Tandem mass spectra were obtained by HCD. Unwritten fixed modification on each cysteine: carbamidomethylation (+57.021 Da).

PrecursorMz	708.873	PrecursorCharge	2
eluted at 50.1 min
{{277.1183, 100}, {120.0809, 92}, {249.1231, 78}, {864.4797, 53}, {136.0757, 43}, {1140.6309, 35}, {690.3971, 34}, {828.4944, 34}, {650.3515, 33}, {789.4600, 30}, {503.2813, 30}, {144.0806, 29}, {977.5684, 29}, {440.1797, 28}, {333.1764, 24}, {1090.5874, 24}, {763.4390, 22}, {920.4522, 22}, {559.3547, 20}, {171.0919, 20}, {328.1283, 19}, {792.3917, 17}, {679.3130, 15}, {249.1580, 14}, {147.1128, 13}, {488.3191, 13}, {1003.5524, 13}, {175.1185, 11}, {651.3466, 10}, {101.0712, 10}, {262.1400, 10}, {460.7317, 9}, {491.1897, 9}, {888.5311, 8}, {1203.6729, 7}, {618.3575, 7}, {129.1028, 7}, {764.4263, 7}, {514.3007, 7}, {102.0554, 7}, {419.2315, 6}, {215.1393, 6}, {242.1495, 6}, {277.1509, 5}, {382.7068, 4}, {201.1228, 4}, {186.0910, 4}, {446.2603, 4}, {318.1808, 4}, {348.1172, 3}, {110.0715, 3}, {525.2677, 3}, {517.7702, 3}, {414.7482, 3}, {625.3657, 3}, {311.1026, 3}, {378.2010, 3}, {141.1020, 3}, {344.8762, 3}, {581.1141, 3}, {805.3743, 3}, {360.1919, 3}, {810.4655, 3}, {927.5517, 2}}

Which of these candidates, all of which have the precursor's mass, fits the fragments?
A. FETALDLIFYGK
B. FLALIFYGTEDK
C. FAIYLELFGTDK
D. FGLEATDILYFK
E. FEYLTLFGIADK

The answer is E, FEYLTLFGIADK. Counting the matched b and y ions gives 3 for A, 2 for B, 2 for C, 2 for D and 12 for E.

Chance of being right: 0.99
Peak annotations: y1 at 147.11, y2 at 262.14, y3 at 333.18, y4 at 446.26, y5 at 503.28, y6 at 650.35, y7 at 763.44, y8 at 864.48, y9 at 977.57, y10 at 1140.63, b2 at 277.12, b3 at 440.18, y1-18 at 129.10, a2 at 249.12, int LT at 215.14, int GIA at 242.15, int LFG at 318.18, int YLT-18 at 360.19, int YLT at 378.20, int TLFG at 419.23, imm(E) at 102.06, imm(F) at 120.08, imm(Y) at 136.08